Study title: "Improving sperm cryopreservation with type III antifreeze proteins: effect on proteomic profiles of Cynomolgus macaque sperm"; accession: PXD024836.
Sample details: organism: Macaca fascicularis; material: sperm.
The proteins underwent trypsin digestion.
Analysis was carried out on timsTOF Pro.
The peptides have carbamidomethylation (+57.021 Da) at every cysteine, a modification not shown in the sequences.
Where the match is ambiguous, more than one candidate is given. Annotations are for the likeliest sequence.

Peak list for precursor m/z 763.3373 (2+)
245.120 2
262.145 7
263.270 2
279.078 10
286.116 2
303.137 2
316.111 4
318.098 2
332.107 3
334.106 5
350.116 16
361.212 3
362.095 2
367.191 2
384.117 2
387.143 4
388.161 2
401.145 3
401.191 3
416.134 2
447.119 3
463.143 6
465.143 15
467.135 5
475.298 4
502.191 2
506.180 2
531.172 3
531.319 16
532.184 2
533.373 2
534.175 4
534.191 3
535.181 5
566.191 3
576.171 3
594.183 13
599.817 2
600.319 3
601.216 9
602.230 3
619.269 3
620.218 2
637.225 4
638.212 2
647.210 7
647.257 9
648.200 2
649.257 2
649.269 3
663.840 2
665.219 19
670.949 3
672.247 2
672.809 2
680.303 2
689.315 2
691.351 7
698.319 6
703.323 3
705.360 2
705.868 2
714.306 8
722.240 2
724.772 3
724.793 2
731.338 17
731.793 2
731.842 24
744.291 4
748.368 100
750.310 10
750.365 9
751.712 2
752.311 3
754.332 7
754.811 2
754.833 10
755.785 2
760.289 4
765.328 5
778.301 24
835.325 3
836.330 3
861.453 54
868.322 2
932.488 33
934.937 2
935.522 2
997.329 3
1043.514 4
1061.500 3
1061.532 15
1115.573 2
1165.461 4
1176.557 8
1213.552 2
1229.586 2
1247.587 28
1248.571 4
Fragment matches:
ion	m/z
y2+	262.145
y3+	361.212
y5+	531.319
y6+	691.351
y7+	748.368
y8+	861.453
y9+	932.488
y10+	1061.532
y11+	1176.557
y12+	1247.587
b2+	279.078
b3+	350.116
b4+	465.143
b5+	594.183
b6+	665.219
b7+	778.301
b8+	835.325
b11+	1165.461
y2-NH3+	245.120
y7-NH3+	731.338
y10-H2O+	1043.514
y12-H2O+	1229.586
b3-H2O+	332.107
b4-CH4SO+	401.145
b5-H2O+	576.171
b6-H2O+	647.210
b7-CH4SO+	714.306
b7-H2O+	760.289
a5+	566.191
a6+	637.225
a7+	750.310
precursor-H2O++	754.332
internal ADE	316.111
internal LGCG	388.161
precursor-H2O++ isotope	754.833
b8+ isotope	836.330
Candidates:
1. M(+15.99)MADEALGCGLVSR	55%
2. MM(+15.99)ADEALGCGLVSR	40%